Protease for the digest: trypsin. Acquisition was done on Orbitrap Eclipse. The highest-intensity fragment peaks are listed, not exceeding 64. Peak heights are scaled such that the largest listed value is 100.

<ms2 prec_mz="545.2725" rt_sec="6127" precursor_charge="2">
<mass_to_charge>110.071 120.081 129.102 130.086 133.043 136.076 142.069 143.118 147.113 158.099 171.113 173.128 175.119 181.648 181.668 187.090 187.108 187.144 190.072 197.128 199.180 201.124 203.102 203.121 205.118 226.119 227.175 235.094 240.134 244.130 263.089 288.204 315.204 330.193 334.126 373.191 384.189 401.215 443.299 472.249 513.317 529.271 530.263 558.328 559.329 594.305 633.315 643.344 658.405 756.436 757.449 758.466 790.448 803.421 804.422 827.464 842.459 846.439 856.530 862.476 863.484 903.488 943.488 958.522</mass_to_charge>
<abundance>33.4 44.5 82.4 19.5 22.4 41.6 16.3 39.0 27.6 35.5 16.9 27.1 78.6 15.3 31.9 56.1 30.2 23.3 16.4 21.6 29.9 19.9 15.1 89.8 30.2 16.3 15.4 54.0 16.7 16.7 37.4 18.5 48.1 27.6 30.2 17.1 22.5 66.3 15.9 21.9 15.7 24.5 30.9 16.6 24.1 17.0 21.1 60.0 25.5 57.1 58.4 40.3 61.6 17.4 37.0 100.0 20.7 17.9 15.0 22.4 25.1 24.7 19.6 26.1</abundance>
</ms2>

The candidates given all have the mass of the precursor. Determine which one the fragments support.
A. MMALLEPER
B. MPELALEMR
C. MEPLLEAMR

MMALLEPER, choice A. Matched b and y ion counts: 7 for A, 1 for B and 1 for C.

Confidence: probable
Fragment matches: y1 = 175.12; a2 = 235.09; b2 = 263.09; b3 = 334.13; y3-NH3 = 384.19; y3 = 401.22; y4 = 530.26; y5 = 643.34; y7 = 827.46